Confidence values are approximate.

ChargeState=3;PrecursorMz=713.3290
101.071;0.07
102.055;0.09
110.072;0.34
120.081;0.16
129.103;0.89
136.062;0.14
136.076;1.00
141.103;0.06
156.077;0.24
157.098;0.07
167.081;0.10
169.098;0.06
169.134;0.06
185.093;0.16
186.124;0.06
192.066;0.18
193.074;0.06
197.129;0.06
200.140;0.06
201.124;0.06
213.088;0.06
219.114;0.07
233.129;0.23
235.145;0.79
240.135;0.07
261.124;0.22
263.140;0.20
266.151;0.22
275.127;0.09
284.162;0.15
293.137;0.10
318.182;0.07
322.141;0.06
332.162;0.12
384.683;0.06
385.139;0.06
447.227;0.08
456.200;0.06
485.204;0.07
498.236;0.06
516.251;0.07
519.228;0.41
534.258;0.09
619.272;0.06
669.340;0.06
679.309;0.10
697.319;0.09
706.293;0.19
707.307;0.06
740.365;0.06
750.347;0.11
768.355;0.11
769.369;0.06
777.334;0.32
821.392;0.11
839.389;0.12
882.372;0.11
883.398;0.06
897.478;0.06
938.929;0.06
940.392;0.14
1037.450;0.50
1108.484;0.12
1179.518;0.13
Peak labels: 156.08 [y1 +H]; 293.14 [y2 +H]; 456.20 [y3 +Y]; 619.27 [y4 +Y]; 706.29 [y5 +S]; 777.33 [y6 +A]; 940.39 [y7 +Y]; 1037.45 [y8 +P]; 519.23 [y8^2+]; 1108.48 [y9 +A]; 1179.52 [y10 +A]; 263.14 [b2 +YV]; 447.23 [b4 +PS]; 275.13 [y2-18]; 235.15 [a2]; 141.10 [int. AP-28]; 157.10 [int. PS-28]; 167.08 [int. PS-18]; 169.10 [int. AP]; 169.13 [int. VP-28]; 185.09 [int. PS]; 197.13 [int. VP]; 233.13 [int. PY-28]; 240.14 [int. AAP]; 261.12 [int. PY]; 266.15 [int. VPS-18]; 284.16 [int. VPS]; 322.14 [int. SYA]; 332.16 [int. APY]; 485.20 [int. YSYA]; 534.26 [int. PSVYS]; 697.32 [int. PSVYSY]; 110.07 [imm H]; 136.08 [imm Y]
Call: YVPSVYSYAAPYASYYHH 99%
Chemical formula: C104H132N22O28 | Calculated mass: 2136.9581 Da | Precursor mass error: +3.3 ppm | Intensity explained: 67% | Bond coverage: 12 of 17 | Source protein: Cuticle protein 12.5-like (LOC103511709, A0A1S3D5E8) | Protein positions: 138-155 | Protein's organism: Diaphorina citri | Neutral mass: 2136.965 Da | Stretches of unproven order: Y1-V2, P3-S4, V5-Y8

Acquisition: Sample: Diaphorina citri. Was there a digestion step? No, the peptides were measured without protease treatment. Data acquired on Orbitrap Fusion Lumos.